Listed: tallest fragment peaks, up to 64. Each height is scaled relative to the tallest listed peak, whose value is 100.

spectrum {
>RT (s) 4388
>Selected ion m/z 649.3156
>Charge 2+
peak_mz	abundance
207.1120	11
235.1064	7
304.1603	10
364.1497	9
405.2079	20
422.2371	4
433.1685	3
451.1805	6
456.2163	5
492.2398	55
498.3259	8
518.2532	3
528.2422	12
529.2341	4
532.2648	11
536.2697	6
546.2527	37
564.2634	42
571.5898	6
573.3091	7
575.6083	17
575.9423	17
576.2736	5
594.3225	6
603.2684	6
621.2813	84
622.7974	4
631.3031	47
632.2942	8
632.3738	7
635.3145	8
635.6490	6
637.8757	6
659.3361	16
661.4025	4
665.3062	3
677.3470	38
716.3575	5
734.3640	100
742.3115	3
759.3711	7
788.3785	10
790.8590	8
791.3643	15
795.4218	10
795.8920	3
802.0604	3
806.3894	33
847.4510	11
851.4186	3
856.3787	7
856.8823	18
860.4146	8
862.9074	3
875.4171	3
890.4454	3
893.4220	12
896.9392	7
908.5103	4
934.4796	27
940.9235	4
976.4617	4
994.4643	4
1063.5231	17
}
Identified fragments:
y2 304.1603
y3 405.2079
y4 492.2398
y5 621.2813
y6 734.3640
y7 847.4510
y8 934.4796
y9 1063.5231
y9(2+) 532.2648
b2 235.1064
b3 364.1497
b4 451.1805
b5 564.2634
b6 677.3470
b7 806.3894
b8 893.4220
b9 994.4643
y5-H2O 603.2684
y6-H2O 716.3575
b4-H2O 433.1685
b5-H2O 546.2527
b6-H2O 659.3361
b7-H2O 788.3785
b8-H2O 875.4171
b9-H2O 976.4617
a2 207.1120
a5 536.2697
Proposed sequence: SFESLIESTER
Est. probability: 99%
Modified residues: none
Intensity explained: 67%
Cleavages seen: 8 of 10
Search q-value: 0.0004
Precursor neutral mass: 1296.617 Da
Order not shown by the fragments: S1-F2, E10-R11

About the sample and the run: Proteolysis was carried out with trypsin. Note that the data were acquired on LTQ Orbitrap Velos with CID fragmentation.